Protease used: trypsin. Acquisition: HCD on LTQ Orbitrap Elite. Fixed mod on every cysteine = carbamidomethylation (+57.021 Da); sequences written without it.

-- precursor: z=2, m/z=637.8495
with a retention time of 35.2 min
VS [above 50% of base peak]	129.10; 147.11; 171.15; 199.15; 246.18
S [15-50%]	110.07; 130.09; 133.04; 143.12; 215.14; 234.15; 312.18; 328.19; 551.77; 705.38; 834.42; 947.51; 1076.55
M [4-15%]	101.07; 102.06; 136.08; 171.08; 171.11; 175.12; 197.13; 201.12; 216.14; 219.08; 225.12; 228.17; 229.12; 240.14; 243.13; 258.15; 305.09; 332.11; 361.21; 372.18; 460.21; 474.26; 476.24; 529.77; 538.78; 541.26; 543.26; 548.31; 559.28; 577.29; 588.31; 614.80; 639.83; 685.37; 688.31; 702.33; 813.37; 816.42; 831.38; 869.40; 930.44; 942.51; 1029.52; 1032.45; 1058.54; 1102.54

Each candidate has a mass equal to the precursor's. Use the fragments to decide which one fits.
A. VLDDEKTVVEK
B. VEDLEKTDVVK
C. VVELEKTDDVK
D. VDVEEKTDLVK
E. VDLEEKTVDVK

C, VVELEKTDDVK.

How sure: high
Interpreted peaks: 102.06 (imm E); 129.10 (y1-H2O); 130.09 (y1-NH3); 147.11 (y1); 171.15 (a2); 199.15 (b2); 201.12 (VE-CO internal); 215.14 (EL-CO internal); 225.12 (EL-H2O internal); 228.17 (y2-H2O); 229.12 (VE internal); 240.14 (EK-H2O internal); 243.13 (EL internal); 246.18 (y2); 258.15 (EK internal); 328.19 (b3); 332.11 (TDD internal); 361.21 (y3); 372.18 (ELE internal); 460.21 (KTDD internal); 474.26 (y8++); 476.24 (y4); 529.77 (y9-H2O++); 538.78 (y9++); 559.28 (y5-H2O); 577.29 (y5); 588.31 (y10++); 705.38 (y6); 816.42 (y7-H2O); 834.42 (y7); 947.51 (y8); 1029.52 (b9); 1058.54 (y9-H2O); 1076.55 (y9)
Further peaks fit a co-eluting peptide: GLCGSIHSQVSK, 2+, precursor 636.83. Ions: 171.11 (b2); 234.15 (y2); 548.31 (y5); 685.37 (y6); 942.51 (y9); 1102.54 (y10)